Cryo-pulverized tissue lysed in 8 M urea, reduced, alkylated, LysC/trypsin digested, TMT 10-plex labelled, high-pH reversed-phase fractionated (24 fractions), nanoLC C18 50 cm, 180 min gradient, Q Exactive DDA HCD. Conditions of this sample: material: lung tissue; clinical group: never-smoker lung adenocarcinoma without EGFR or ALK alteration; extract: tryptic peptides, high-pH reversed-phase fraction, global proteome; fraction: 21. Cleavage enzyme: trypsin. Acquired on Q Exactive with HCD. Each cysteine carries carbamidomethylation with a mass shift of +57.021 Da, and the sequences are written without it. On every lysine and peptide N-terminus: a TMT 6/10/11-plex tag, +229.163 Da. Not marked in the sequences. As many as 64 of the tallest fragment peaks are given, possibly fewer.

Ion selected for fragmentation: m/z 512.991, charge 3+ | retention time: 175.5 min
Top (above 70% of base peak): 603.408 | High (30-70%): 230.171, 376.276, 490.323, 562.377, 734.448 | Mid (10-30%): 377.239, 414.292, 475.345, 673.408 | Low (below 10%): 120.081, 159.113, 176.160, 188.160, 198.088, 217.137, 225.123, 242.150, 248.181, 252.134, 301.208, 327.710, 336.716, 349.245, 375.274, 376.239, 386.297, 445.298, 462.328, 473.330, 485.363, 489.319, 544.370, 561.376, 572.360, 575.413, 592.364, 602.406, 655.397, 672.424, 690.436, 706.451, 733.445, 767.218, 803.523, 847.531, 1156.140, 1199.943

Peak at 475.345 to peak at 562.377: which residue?
The match is serine (S): gap 87.032, residue mass 87.032.

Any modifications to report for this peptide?
No reportable modification.

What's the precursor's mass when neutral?
Subtract 1.00728 from the m/z and multiply the result by 3: 1535.951 Da.

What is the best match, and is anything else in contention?
FLLMLQSVK
Assignment confidence: 99%
Lower-ranked matches: none close

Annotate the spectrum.
* 603.408 = b3
* 376.276 = y1
* 490.323 = b2
* 734.448 = b4
* 562.377 = y3
* 230.171 = cleaved tag
* 377.239 = b1
* 475.345 = y2
* 673.408 = y4-NH3
* 575.413 = a3
* 462.328 = a2
* 349.245 = a1
* 690.436 = y4
* 706.451 = a4
* 847.531 = b5
* 336.716 = y4-H2O++
* 120.081 = immonium F
* 242.150 = int LQ
* 803.523 = y5
* 672.424 = y4-H2O
* 572.360 = y8-NH3++
* 544.370 = y3-H2O

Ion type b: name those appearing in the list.
b1, b2, b3, b4 and b5.